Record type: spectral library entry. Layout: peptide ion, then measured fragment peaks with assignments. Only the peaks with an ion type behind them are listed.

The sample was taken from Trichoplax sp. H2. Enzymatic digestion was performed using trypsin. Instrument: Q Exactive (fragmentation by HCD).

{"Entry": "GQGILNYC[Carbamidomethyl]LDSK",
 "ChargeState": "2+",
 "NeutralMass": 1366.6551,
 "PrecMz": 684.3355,
 "msms": {"101.0711": [15, "imm(Q)"], "129.1023": [29, "y1-H2O"], "130.0862": [21, "y1-NH3"], "136.0752": [100, "imm(Y)"], "147.1124": [24, "y1"], "169.0603": [49, "b2-NH3"], "171.1123": [15, "internal-GI"], "186.0873": [78, "b2"], "234.1450": [23, "y2"], "243.1083": [87, "b3"], "328.1967": [19, "a4"], "349.1728": [18, "y3"], "356.1897": [15, "b4"], "899.3874": [72, "y7"], "1012.4706": [88, "y8"]}}
Posterior probability: 0.99

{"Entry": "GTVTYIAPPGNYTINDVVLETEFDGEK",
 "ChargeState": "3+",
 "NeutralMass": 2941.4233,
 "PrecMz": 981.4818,
 "msms": {"240.1334": [9, "b3-H2O"], "265.1169": [10, "internal-TY"], "329.1452": [7, "internal-NDV"], "333.1762": [43, "y3"], "341.1820": [9, "b4-H2O"], "359.1908": [13, "b4"], "366.1769": [8, "internal-PPGN"], "448.2023": [26, "y4"], "504.2457": [31, "b5-H2O"], "595.2764": [46, "y5"], "617.3276": [34, "b6-H2O"], "635.3358": [13, "b6"], "688.3686": [50, "b7-H2O"], "706.3774": [33, "b7"], "724.3148": [14, "y6"], "825.3633": [58, "y7"], "954.4037": [44, "y8"], "1067.4988": [51, "y9"], "1110.5132": [9, "y20-NH3²⁺"], "1119.0314": [100, "y20²⁺"], "1166.5570": [71, "y10"], "1265.6127": [8, "y11"], "1494.6949": [11, "y13"]}}
Posterior probability: 0.99

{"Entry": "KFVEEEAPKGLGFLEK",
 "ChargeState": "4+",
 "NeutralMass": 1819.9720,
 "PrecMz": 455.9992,
 "msms": {"129.1025": [100, "y1-H2O"], "130.0860": [29, "y1-NH3"], "147.1122": [40, "y1"], "226.1540": [19, "internal-PK"], "258.1441": [37, "y2-H2O"], "259.0930": [7, "internal-EE"], "276.1530": [15, "y2"], "375.2380": [12, "b3"], "389.2387": [30, "y3"], "446.2657": [12, "y8²⁺"], "453.2799": [8, "internal-PKGLG"], "486.2721": [10, "b4-H2O"], "494.7930": [48, "y9²⁺"], "504.2849": [7, "b4"], "530.3120": [8, "y10²⁺"], "593.3301": [13, "y5"], "763.4324": [27, "y7"]}}
Posterior probability: 0.99

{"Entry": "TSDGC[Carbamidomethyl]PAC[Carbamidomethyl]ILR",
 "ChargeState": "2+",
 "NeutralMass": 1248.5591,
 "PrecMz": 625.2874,
 "msms": {"133.0430": [22, "imm(C(cam))"], "161.0917": [25, "a2"], "171.0758": [9, "b2-H2O"], "175.1188": [22, "y1"], "189.0868": [10, "b2"], "274.1206": [12, "internal-C[Carbamidomethyl]I"], "288.2013": [6, "y2"], "304.1131": [9, "b3"], "365.2087": [6, "y6²⁺"], "729.4078": [100, "y6"]}}
Posterior probability: 0.99